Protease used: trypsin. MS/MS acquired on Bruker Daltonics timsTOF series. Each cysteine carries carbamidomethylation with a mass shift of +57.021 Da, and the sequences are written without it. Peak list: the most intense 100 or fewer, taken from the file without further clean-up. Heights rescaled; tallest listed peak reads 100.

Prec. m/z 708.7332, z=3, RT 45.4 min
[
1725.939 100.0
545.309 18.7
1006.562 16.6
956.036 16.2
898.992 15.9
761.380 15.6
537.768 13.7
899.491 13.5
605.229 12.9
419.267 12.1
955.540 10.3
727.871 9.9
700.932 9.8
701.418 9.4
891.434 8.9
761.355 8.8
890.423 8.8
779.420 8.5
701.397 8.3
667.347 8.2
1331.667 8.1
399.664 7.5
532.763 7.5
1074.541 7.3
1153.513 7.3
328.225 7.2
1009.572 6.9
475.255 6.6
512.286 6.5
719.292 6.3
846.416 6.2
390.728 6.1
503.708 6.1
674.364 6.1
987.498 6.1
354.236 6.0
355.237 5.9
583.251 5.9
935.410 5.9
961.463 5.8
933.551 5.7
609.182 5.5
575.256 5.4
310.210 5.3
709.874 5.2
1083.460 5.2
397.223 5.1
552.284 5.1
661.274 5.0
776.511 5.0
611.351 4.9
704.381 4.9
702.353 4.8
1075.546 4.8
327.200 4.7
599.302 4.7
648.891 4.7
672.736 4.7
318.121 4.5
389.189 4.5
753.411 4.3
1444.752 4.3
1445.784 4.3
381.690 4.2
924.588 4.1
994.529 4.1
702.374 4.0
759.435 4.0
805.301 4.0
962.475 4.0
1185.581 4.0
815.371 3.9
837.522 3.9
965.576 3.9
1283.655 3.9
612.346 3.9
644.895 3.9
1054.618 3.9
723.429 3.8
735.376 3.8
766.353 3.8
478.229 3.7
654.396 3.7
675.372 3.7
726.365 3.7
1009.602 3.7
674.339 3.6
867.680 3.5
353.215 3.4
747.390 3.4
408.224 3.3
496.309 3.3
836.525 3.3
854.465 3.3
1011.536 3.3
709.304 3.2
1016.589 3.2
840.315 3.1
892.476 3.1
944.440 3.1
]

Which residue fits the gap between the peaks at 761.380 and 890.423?
Difference 129.043, in line with glutamate (E) (residue mass 129.043).

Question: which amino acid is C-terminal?
Arginine, symbol R.

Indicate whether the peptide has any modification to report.
No modifications to list.

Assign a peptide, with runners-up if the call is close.
LTIAPALLKELAESEGAIER
How sure: 99%

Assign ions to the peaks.
545.31 is y5+, 674.34 is y6+, 761.38 is y7+, 890.42 is y8+, 961.46 is y9+, 1074.54 is y10+, 537.77 is y10++, 1331.67 is y12+, 1444.75 is y13+, 779.42 is y14++, 1725.94 is y16+, 898.99 is y17++, 955.54 is y18++, 328.23 is b3+, 496.31 is b5+, 854.47 is b17++, 944.44 is y9-NH3+, 1185.58 is y11-H2O+, 310.21 is b3-H2O+, 891.43 is y8+ isotope, 899.49 is y17++ isotope, 956.04 is y18++ isotope, 1075.55 is y10+ isotope

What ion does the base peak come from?
m/z 1725.939 is assigned as y16+, that is, the last 16 residues (PALLKELAESEGAIER), charge 1+.